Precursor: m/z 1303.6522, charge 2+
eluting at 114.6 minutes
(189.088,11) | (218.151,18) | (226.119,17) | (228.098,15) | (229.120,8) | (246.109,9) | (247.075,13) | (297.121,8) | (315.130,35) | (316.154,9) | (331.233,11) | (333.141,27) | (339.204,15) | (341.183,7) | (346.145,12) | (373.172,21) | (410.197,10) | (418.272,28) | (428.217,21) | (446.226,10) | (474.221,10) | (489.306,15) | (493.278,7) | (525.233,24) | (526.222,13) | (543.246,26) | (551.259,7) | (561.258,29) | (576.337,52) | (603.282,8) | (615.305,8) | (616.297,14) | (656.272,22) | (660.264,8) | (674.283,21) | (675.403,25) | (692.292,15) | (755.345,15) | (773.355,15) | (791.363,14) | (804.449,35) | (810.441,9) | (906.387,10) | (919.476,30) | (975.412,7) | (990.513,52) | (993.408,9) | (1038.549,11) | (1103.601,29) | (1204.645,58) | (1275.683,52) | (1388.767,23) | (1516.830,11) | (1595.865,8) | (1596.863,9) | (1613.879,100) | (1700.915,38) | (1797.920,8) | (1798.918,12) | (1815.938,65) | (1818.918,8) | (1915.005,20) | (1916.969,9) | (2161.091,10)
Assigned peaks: y2 +AK (218.151), y3 +L (331.233), y4 +S (418.272), y5 +A (489.306), y6 +S (576.337), y7 +V (675.403), y8 +E (804.449), y9 +D (919.476), y10 +A (990.513), y11 +L (1103.601), y12 +T (1204.645), y13 +A (1275.683), y14 +L (1388.767), y15 +Q (1516.830), y16 +P (1613.879), y17 +S (1700.915), y18 +D (1815.938), y19 +V (1915.005), y21 +DM (2161.091), b2 +ST (189.088), b3 +G (246.109), b4 +S (333.141), b5 +I (446.226), b6 +D (561.258), b7 +M (692.292), b8 +V (791.363), b9 +D (906.387), y16-18 (1595.865), y16-17 (1596.863), y18-18 (1797.920), y18-17 (1798.918), b3-18 (228.098), b4-18 (315.130), b5-18 (428.217), b6-18 (543.246), b7-18 (674.283), b8-18 (773.355), b10-18 (975.412), internal-PQ (226.119), internal-ID (229.120), internal-DM (247.075), internal-SID (316.154), internal-PQL (339.204), internal-DMV (346.145), internal-GSID (373.172)
Proposed peptides: {"STGSIDMVDSPQLATLADEVSASLAK": 0.99}
Mods: none; Calculated monoisotopic mass: 2605.2793 Da; Intensity explained: 84%; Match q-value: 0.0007; Source protein: Microtubule-associated protein tau (MAPT, P10636)

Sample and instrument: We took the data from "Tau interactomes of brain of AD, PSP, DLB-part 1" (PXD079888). Organism(s): Homo sapiens. Misfolded tau aggregates were immunoprecipitated from postmortem brain of patients with Alzheimer's disease, progressive supranuclear palsy and dementia with Lewy bodies to compare disease-specific tau interactomes. PBS-soluble and sarkosyl-soluble brain fractions were pulled down with the misfolded-tau antibody T18 and quantified by label-free LC-MS/MS, with each sample injected twice. Experimental condition: material: postmortem brain; clinical group: dementia with Lewy bodies; treatment: pull-down with T18 anti-misfolded tau antibody. Enzyme used for proteolysis: trypsin. The instrument in this experiment was Q Exactive; ions were fragmented by HCD.